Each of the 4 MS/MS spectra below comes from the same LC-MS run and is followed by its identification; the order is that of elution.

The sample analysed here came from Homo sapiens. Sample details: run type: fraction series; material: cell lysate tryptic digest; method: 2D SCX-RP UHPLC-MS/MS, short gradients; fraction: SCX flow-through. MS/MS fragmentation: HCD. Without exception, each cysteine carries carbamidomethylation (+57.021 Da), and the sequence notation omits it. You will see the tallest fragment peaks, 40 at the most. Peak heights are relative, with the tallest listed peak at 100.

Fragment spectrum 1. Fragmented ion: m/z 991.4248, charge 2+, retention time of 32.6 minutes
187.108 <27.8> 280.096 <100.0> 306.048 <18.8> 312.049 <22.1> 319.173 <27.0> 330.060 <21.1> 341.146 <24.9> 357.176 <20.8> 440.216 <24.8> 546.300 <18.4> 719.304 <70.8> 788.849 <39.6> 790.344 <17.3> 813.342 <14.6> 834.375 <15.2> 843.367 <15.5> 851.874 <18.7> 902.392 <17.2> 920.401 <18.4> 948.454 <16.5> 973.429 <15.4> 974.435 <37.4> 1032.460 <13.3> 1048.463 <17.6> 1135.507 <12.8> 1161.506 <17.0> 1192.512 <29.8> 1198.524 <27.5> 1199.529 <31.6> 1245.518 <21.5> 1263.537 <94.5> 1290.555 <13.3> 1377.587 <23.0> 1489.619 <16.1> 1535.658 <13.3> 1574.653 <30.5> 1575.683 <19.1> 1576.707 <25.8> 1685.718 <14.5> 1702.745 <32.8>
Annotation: y_2 +TC at 280.096 | y_6 at 719.304 | y_7 +A at 790.344 | y_9 +NK at 1032.460 | y_10 +E at 1161.506 | y_11 +E at 1290.555 | y_12 +S at 1377.587 | y_14 +GT at 1535.658 | b_11 at 1192.512 | b_12 +A at 1263.537 | b_14 +PE at 1489.619 | b_16 +NV at 1702.745 | b_16++ at 851.874 | b_17++ +T at 902.392 | b_12-H2O at 1245.518 | b_16-NH3 at 1685.718 | b_16-NH3++ at 843.367 | internal PEN at 341.146 | internal PENV at 440.216
Likeliest peptide: TSEEGTSEENKAPENVTC
Confidence in the match: 99%
Also possible: none in contention

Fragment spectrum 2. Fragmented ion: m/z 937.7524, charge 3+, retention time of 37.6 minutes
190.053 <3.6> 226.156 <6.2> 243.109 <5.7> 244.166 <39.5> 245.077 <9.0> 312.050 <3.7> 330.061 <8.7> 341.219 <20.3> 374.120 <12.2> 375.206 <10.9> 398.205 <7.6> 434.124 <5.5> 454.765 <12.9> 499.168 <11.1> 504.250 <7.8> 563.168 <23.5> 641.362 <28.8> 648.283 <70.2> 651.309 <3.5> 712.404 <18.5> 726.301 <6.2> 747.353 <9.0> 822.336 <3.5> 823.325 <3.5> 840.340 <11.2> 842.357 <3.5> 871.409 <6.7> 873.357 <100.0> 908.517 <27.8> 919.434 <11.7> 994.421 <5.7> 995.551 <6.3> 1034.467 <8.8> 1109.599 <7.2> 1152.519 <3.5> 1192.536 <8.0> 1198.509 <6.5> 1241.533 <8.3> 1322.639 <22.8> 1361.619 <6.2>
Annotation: y_6 at 648.283 | y_7 +V at 747.353 | y_9 +TA at 919.434 | y_10 +D at 1034.467 | y_12 +GT at 1192.536 | b_8 at 726.301 | b_9 +N at 840.340 | b_11 +PG at 994.421 | b_15 at 1361.619 | b_9-H2O at 822.336 | b_9-NH3 at 823.325 | a_3 at 226.156 | internal GQG at 243.109
Likeliest peptide: GPVDGQGDNPGPQAAEQGTDTAVPSDSDK via the M+1 peak
Confidence in the match: 85%
Also possible: none in contention

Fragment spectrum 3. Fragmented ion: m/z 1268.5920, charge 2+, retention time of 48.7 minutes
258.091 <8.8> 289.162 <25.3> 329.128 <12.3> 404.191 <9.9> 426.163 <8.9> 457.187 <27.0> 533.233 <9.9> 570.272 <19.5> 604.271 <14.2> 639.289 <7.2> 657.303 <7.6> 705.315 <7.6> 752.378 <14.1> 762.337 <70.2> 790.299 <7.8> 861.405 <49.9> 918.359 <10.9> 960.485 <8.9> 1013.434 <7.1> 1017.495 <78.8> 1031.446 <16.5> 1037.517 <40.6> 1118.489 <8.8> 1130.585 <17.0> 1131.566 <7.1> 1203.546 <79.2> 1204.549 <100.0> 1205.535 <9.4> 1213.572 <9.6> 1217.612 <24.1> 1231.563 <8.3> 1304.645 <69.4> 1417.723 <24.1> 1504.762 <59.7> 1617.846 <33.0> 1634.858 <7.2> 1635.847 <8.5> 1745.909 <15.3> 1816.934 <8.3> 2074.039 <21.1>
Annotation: y_2 +NR at 289.162 | y_3 +D at 404.191 | y_4 +E at 533.233 | y_5 +A at 604.271 | y_6 +T at 705.315 | y_7 +G at 762.337 | y_8 +V at 861.405 | y_9 +V at 960.485 | y_10 +G at 1017.495 | y_11 +I at 1130.585 | y_12 +S at 1217.612 | y_13 +S at 1304.645 | y_14 +I at 1417.723 | y_15 +S at 1504.762 | y_16 +L at 1617.846 | y_17 +Q at 1745.909 | y_18 +A at 1816.934 | y_20 +PC at 2074.039 | y_20++ at 1037.517 | b_8 at 790.299 | b_9 +Q at 918.359 | b_10 +L at 1031.446 | b_11 +S at 1118.489 | b_12 +I at 1231.563 | b_10-H2O at 1013.434 | internal PC at 258.091 | internal PCA at 329.128 | internal PCAQ at 457.187 | internal PCAQL at 570.272 | internal PCAQLS at 657.303
Likeliest peptide: SGSTEPCAQLSISSIGVVGTAEDNR via the M+1 peak
Confidence in the match: 90%
Also possible: none in contention

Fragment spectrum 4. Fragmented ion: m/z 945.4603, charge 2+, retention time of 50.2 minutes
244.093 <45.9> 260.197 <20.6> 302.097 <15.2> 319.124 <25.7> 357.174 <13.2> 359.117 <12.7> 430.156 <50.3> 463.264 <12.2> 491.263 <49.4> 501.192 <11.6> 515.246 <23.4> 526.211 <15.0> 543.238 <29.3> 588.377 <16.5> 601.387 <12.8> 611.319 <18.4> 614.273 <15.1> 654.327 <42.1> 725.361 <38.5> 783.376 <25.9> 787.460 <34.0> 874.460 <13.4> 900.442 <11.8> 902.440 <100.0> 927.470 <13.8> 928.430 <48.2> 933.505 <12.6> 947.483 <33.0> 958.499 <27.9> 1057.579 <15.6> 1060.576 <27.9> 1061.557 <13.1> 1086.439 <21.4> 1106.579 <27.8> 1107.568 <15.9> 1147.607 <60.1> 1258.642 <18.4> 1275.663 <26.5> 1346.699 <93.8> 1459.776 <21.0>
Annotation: y_2 +IK at 260.197 | y_5 +DLI at 601.387 | y_7 +GE at 787.460 | y_8 +C at 947.483 | y_9 +L at 1060.576 | y_10 +S at 1147.607 | y_11 +Q at 1275.663 | y_12 +A at 1346.699 | y_13 +I at 1459.776 | b_3 +ADD at 302.097 | b_4 +Q at 430.156 | b_5 +I at 543.238 | b_6 +A at 614.273 | y_11-NH3 at 1258.642 | y_16-H2O++ at 900.442 | b_5-NH3 at 526.211 | a_5 at 515.246 | internal DQ at 244.093 | internal DQI at 357.174 | internal DDQ at 359.117
Likeliest peptide: ADDQIAQSLCGEDLIIK via the M+1 peak
Confidence in the match: 90%
Also possible: none in contention